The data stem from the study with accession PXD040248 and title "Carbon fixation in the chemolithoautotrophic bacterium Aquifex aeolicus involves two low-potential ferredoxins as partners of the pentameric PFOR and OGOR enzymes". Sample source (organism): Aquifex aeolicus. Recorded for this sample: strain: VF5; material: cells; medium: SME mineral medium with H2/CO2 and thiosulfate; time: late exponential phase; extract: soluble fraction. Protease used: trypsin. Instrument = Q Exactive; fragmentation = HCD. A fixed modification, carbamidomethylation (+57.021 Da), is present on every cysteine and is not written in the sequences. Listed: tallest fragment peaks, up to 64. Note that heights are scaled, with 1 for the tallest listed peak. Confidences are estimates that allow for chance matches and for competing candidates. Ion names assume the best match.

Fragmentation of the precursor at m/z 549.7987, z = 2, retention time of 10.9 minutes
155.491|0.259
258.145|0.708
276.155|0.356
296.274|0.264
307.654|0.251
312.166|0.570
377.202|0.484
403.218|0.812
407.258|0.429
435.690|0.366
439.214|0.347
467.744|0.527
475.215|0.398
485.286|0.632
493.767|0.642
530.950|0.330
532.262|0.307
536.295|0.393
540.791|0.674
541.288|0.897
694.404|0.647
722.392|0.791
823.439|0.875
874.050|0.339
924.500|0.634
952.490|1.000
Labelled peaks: 952.490 b8, 541.288 precursor-NH3(2+), 823.439 b7, 403.218 b7-H2O(2+), 722.392 b6, 258.145 y2-H2O, 540.791 precursor-H2O(2+), 312.166 b5(2+), 467.744 b8-H2O(2+), 377.202 y3, 536.295 b4, 276.155 y2
Leading candidate: RIHESVTEK
P(correct): 99%
Other possibilities: none
Modifications: none
Formula: C46H79N15O16
Monoisotopic mass: 1097.5829 Da
Intensity explained: 58%
Bonds covered: 5 of 8
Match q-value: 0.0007
Organism: Aquifex aeolicus
Residues whose order the peaks leave open: R1-E4